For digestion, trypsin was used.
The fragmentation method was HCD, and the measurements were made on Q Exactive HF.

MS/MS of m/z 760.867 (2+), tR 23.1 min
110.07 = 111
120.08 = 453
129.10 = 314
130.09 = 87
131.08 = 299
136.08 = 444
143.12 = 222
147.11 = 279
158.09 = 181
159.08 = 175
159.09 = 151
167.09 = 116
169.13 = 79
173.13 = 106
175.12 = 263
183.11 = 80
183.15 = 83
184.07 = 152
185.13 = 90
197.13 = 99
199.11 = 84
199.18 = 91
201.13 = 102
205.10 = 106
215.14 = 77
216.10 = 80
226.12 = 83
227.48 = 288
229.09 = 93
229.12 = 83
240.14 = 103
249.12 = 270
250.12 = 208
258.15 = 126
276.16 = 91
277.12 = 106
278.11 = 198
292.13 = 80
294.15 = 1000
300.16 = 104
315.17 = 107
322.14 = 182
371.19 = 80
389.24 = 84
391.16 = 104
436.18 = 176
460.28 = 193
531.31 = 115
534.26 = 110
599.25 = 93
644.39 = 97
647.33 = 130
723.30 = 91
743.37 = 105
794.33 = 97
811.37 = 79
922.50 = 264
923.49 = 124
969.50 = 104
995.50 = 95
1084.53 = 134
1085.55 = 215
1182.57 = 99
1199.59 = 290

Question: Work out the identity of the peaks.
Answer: y1-H2O = 129.10, y1-NH3 = 130.09, a1 = 131.08, imm Y = 136.08, y1 = 147.11, b1 = 159.08, internal LA = 185.13, internal DL-CO = 201.13, internal DL = 229.12, internal YN-CO = 250.12, y2-H2O = 258.15, internal YN = 278.11, a2 = 294.15, internal DLA = 300.16, b2 = 322.14, internal DLAA = 371.19, y3 = 389.24, b3 = 436.18, y4 = 460.28, y5 = 531.31, b4 = 599.25, y6 = 644.39, y9 = 1085.55, y10-NH3 = 1182.57, y10 = 1199.59

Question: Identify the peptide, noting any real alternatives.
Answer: [+57.0215]-TYNYYDLAAIEK
Conf.: probable, 85%
Close rivals: none of these - outside chance, 15%

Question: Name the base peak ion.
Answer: Assignment for m/z 294.15: a2, i.e. the first 2 residues (TY), charge 1+, minus CO.

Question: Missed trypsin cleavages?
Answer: No site was missed.

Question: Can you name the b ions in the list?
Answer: b1, b2, b3 and b4.

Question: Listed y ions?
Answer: y1, y3, y4, y5, y6, y9 and y10.